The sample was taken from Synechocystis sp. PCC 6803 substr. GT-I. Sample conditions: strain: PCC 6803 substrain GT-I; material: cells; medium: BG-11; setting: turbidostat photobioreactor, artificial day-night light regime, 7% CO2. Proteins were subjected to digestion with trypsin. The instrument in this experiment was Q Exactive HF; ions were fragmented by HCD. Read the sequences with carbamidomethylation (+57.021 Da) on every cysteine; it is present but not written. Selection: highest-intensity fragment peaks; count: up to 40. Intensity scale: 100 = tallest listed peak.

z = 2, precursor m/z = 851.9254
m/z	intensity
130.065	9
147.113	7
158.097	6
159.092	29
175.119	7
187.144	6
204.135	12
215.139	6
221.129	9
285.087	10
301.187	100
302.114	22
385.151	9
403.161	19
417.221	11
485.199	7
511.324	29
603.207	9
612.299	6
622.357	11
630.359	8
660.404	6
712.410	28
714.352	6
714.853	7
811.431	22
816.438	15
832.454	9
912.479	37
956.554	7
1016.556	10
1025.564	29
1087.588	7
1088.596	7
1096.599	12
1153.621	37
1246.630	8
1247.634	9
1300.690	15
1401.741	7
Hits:
1. WDTFGALTGDQPLPGK - 99%
Formula: C78H115N19O24
Theoretical neutral mass: 1701.8362 Da
Precursor error: +0.0 ppm
Intensity explained: 67%
Bonds covered: 11 of 15
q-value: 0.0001
Protein's organism: Synechocystis sp.
Observed mass: 1701.836 Da
Order not shown by the fragments: W1-D2, G9-Q11, P12-L13
Peak labels:
| m/z | ion |
|---|---|
| 147.113 | y1 |
| 204.135 | y2 |
| 301.187 | y3 |
| 511.324 | y5 |
| 811.431 | y8 |
| 912.479 | y9 |
| 1025.564 | y10 |
| 1096.599 | y11 |
| 1153.621 | y12 |
| 1300.690 | y13 |
| 1401.741 | y14 |
| 302.114 | b2 |
| 403.161 | b3 |
| 622.357 | y6-NH3 |
| 385.151 | b3-H2O |
| 187.144 | LT-CO internal |
| 215.139 | LT internal |
| 159.092 | Imm-W |